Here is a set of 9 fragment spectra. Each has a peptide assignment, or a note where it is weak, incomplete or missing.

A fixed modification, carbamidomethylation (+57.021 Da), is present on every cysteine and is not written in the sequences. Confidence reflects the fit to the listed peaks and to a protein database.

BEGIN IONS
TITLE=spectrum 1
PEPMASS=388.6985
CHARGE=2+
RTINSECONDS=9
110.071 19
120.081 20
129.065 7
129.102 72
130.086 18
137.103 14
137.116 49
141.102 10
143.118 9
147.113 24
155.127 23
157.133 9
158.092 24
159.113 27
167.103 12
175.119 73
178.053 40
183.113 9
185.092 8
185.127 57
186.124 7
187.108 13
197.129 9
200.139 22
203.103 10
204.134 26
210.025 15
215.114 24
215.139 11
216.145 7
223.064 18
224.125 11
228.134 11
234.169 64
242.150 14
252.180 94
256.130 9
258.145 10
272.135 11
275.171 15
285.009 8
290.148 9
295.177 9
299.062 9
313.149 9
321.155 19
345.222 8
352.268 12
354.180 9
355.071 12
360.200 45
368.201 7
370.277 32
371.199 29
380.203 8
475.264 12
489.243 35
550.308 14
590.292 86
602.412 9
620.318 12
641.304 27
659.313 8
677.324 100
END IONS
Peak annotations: y6 = 677.32 | y5 = 590.29 | y1 = 175.12 | y3 = 360.20 | y4 = 489.24 | a2 = 159.11 | y1-NH3 = 158.09 | b2 = 187.11 | y2-NH3 = 272.14 | y6-H2O = 659.31
Call: VSTEANR
Chance of being right: 0.99
Modifications: none
Precursor mass error: +0.0 ppm
Matched intensity: 29%
Protein match: Protein XRP2 (RP2, O75695)
Residues: 212-218
Neutral mass: 775.382 Da

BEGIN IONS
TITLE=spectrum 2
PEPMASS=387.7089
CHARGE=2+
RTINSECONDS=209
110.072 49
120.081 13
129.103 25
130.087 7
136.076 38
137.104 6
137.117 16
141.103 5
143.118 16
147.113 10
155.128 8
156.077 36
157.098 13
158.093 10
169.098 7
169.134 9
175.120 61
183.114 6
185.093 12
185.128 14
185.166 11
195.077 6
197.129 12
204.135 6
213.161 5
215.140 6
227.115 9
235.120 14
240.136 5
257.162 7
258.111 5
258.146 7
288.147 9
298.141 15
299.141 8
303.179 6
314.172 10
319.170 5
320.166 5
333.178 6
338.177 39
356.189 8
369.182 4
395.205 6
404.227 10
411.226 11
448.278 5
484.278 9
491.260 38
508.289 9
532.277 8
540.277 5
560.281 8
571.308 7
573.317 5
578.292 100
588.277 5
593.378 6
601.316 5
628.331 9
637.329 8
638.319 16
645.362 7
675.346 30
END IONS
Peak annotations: y6 = 578.29 | y1 = 175.12 | y7^2+ = 338.18 | y5 = 491.26 | y7 = 675.35 | b2 = 197.13 | y1-NH3 = 158.09 | y4 = 404.23 | a2 = 169.13 | y6-H2O = 560.28 | y3 = 303.18
Call: VPSSTAGR
Chance of being right: 0.99
Modifications: none
Precursor mass error: +0.1 ppm
Matched intensity: 37%
Protein match: Insulin-like growth factor 2 mRNA-binding protein 2 (IGF2BP2, Q9Y6M1)
Residues: 516-523
Neutral mass: 773.403 Da

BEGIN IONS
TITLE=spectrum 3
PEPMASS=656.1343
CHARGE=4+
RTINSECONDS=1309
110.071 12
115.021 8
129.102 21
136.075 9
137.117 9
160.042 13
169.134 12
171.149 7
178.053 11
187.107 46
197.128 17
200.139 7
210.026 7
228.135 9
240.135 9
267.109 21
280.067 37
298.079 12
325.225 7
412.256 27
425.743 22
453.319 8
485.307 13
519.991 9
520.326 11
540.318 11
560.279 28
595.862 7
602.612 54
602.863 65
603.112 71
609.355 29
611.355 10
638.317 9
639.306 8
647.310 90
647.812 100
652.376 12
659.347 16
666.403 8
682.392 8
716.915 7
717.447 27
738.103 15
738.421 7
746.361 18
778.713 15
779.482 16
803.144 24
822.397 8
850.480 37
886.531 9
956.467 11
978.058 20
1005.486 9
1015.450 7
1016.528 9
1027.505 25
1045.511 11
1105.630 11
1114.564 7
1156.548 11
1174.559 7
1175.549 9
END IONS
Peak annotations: y26^4+ iso2 = 603.11 | y26^4+ iso1 = 602.86 | y26^4+ = 602.61 | a2 = 187.11 | y10 = 850.48 | y14^2+ = 609.36 | y4 = 412.26 | y26^3+ = 803.14 | y10^2+ = 425.74 | y1-H2O = 129.10 | y22^2+ = 978.06 | y22^3+ = 652.38 | y6 = 540.32 | b24^2+ = 1105.63 | y7 = 611.36 | int(PAA) = 240.14 | b18^2+ = 886.53 | int(PVKK) = 453.32 | y8 = 682.39 | y2-H2O = 200.14 | y16^2+ = 716.92 | int(PVK) = 325.23
Call: DVPVKKPAGPSISKPAAKPAAAGAPPAK
Chance of being right: 0.90
Modifications: none
Precursor mass error: +0.6 ppm
Matched intensity: 43%
Protein match: Myosin light chain 6B (MYL6B, P14649)
Residues: 6-33
Neutral mass: 2620.508 Da

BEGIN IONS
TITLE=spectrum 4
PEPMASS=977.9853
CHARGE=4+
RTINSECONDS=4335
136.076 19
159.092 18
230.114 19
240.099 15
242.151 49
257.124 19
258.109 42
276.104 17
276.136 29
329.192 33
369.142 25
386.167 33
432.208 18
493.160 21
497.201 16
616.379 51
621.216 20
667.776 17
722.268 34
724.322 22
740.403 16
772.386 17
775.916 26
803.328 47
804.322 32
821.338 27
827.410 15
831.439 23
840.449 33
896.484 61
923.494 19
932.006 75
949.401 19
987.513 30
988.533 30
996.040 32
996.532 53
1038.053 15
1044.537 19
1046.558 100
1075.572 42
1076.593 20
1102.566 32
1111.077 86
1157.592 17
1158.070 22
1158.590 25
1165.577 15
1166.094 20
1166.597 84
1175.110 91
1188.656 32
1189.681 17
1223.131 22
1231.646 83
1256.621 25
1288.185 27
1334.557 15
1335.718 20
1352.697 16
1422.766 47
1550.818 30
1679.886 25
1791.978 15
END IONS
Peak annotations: y18^2+ = 1046.56 | y20^2+ = 1175.11 | y19^2+ = 1111.08 | y20-NH3^2+ = 1166.60 | y21^2+ = 1231.65 | y16^2+ = 932.01 | y15^2+ = 896.48 | y5 = 616.38 | int(QL) = 242.15 | y12 = 1422.77 | b7-H2O = 803.33 | y9 = 1075.57 | int(QE) = 258.11 | b6 = 722.27 | int(QQE) = 386.17 | b7-NH3 = 804.32 | y10 = 1188.66 | y17^2+ = 996.04 | y19-NH3^2+ = 1102.57 | y13 = 1550.82 | y8 = 988.53 | y25^3+ = 987.51 | b7 = 821.34 | y22^2+ = 1288.19 | y13^2+ = 775.92 | y14-NH3^2+ = 831.44 | y21-NH3^2+ = 1223.13 | b4 = 493.16 | y11 = 1335.72 | y20-H2O^2+ = 1166.09 | b5 = 621.22 | int(QT) = 230.11 | int(QQ) = 257.12 | y16-NH3^2+ = 923.49 | b8 = 949.40 | int(M(+15.99)Q) = 276.10 | b11 = 1334.56 | int(QE-H2O) = 240.10 | y15 = 1791.98 | y18-NH3^2+ = 1038.05
Call: SEEM(+15.99)QTVQQEQLLQETQALQQSFLSEKDSLLQR
Chance of being right: 0.99
Modifications: oxidation on M4
Precursor mass error: +0.3 ppm
Matched intensity: 74%
Protein match: Plectin (PLEC, Q15149)
Residues: 2610-2642
Neutral mass: 3907.912 Da

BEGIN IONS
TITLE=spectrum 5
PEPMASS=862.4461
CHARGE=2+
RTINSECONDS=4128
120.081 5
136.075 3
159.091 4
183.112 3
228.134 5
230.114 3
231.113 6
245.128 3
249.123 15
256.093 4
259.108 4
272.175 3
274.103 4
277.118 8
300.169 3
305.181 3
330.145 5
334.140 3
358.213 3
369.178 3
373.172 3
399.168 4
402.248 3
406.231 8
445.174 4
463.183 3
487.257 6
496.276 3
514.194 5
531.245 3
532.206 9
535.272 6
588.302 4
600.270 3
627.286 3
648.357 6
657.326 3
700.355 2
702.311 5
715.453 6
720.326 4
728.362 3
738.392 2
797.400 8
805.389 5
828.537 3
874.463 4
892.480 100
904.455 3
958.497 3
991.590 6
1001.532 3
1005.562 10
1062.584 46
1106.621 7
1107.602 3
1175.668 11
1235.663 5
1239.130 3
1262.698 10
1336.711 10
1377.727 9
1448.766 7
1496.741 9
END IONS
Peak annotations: y8 = 892.48 | y10 = 1062.58 | y9 = 1005.56 | b11 = 1262.70 | b12 = 1377.73 | b13 = 1448.77 | b6-NH3 = 702.31 | y8-H2O = 874.46 | Y immonium = 136.08
Call: YQELQGLSKSKDAEK
Chance of being right: 0.80
Neutral mass: 1722.878 Da

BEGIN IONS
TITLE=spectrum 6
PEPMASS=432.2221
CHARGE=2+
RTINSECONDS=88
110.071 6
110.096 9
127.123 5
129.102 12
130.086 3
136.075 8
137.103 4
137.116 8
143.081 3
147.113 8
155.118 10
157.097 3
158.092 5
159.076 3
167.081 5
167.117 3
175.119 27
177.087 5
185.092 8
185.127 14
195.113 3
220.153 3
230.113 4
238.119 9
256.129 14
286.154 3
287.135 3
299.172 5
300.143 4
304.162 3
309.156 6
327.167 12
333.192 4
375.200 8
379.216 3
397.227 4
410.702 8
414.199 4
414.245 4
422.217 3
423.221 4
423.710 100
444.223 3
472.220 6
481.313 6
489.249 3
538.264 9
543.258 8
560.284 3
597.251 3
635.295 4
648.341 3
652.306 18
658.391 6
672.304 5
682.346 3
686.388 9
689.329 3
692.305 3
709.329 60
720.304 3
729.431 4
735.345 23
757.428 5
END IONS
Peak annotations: p-NH3^2+ = 423.71 | y1 = 175.12 | b6-NH3 = 543.26 | y3 = 375.20 | y6^2+ = 309.16 | b5-NH3 = 472.22 | y1-NH3 = 158.09 | b7-NH3 = 672.30 | p-H2O^2+ = 423.22 | y6-H2O^2+ = 300.14 | y2-NH3 = 287.14 | b5 = 489.25 | b3 = 304.16 | b7 = 689.33 | b3-H2O = 286.15 | b6 = 560.28
Call: VFGGQAER
Chance of being right: 0.85
Modifications: none
Precursor mass error: -0.1 ppm
Matched intensity: 35%
Protein match: Isoform 3 of Sperm-associated antigen 6 (SPAG6, O75602-3)
Residues: 88-95
Neutral mass: 862.430 Da

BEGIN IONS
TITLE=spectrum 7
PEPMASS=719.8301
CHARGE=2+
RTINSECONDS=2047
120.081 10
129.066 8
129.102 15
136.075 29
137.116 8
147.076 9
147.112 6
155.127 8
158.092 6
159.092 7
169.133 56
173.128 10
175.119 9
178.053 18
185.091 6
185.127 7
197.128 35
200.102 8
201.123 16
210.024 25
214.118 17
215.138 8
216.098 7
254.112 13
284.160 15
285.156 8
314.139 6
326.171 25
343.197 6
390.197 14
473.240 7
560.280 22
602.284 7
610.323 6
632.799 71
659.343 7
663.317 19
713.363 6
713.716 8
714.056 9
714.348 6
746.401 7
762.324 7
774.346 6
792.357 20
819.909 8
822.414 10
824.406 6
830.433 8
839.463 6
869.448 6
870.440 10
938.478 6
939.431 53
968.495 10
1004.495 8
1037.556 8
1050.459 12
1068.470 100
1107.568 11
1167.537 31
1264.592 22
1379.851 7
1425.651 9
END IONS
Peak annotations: y8 = 1068.47 | y10^2+ = 632.80 | int(PV-CO) = 169.13 | y7 = 939.43 | int(PV) = 197.13 | y9 = 1167.54 | int(PVE) = 326.17 | y10 = 1264.59 | y6 = 792.36 | y5 = 663.32 | y1-H2O = 129.10 | int(SPV) = 284.16 | y3 = 390.20 | b3-H2O = 254.11 | y8-H2O = 1050.46 | F immonium = 120.08 | a2 = 147.08 | int(PVEF) = 473.24 | int(PVEFE) = 602.28 | y1 = 147.11 | y6-H2O = 774.35 | int(SP) = 185.09
Call: SSPVEFECINEK
Chance of being right: 0.99
Modifications: only the fixed ones
Precursor mass error: +0.7 ppm
Matched intensity: 58%
Protein match: Copine-3 (CPNE3, O75131)
Residues: 242-253
Neutral mass: 1437.646 Da

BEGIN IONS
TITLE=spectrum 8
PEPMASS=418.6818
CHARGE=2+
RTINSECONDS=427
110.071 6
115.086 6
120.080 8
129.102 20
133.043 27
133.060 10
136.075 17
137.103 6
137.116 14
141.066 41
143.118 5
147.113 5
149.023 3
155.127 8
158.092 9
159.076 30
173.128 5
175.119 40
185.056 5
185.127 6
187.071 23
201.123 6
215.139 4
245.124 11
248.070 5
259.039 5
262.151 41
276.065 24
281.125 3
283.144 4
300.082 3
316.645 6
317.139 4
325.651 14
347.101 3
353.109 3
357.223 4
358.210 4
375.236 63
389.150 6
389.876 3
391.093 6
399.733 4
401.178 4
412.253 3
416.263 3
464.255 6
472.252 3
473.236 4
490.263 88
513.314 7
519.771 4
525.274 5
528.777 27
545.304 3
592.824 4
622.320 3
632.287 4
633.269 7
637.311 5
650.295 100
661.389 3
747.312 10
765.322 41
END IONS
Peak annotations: y5 = 650.30 | y4 = 490.26 | y3 = 375.24 | y2 = 262.15 | y6 = 765.32 | y1 = 175.12 | a2 = 159.08 | C(cam) immonium = 133.04 | int(DC) = 276.07 | b2 = 187.07 | y5^2+ = 325.65 | y2-NH3 = 245.12 | y6-H2O = 747.31 | y1-NH3 = 158.09 | y5-NH3 = 633.27 | int(DCD) = 391.09 | int(IS) = 201.12 | int(CDI) = 389.15 | y5-H2O^2+ = 316.65 | int(IS-CO) = 173.13 | int(DC-CO) = 248.07 | y3-NH3 = 358.21 | y5-NH3^2+ = 317.14 | y5-H2O = 632.29 | y3-H2O = 357.22 | y4-NH3 = 473.24 | y4-H2O = 472.25 | b3 = 347.10
Call: ADCDISR
Chance of being right: 0.99
Modifications: only the fixed ones
Precursor mass error: -0.4 ppm
Matched intensity: 69%
Protein match: Myosin phosphatase Rho-interacting protein (MPRIP, Q6WCQ1)
Residues: 955-961
Neutral mass: 835.349 Da

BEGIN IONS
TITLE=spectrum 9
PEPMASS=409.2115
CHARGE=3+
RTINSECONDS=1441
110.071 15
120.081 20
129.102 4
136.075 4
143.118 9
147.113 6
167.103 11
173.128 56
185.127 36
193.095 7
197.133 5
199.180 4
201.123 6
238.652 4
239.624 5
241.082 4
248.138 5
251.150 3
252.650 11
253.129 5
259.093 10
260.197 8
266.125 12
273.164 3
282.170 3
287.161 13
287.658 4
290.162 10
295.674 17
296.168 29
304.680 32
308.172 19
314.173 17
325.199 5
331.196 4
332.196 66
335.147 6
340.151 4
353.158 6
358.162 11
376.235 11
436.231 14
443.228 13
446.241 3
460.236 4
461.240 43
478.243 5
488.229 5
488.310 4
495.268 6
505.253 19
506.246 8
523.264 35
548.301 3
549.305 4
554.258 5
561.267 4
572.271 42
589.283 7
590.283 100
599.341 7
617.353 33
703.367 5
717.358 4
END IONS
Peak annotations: b5 = 590.28 | int(LYPS) = 461.24 | b5-H2O = 572.27 | y5 = 523.26 | b6 = 703.37 | Y immonium = 136.08
Call: ELYPSLGAGYR
Chance of being right: 0.30
Neutral mass: 1224.613 Da

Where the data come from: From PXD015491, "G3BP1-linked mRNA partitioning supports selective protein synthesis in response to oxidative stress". The sample is from Homo sapiens. Conditions of this sample: strain: PC-3; material: cells; extract: streptavidin pull-down of APEX-biotinylated proteins; silac mix: light empty-vector APEX control and heavy APEX-G3BP1. The digestion used trypsin. For these measurements the instrument was Orbitrap Fusion Lumos and fragmentation was done by HCD.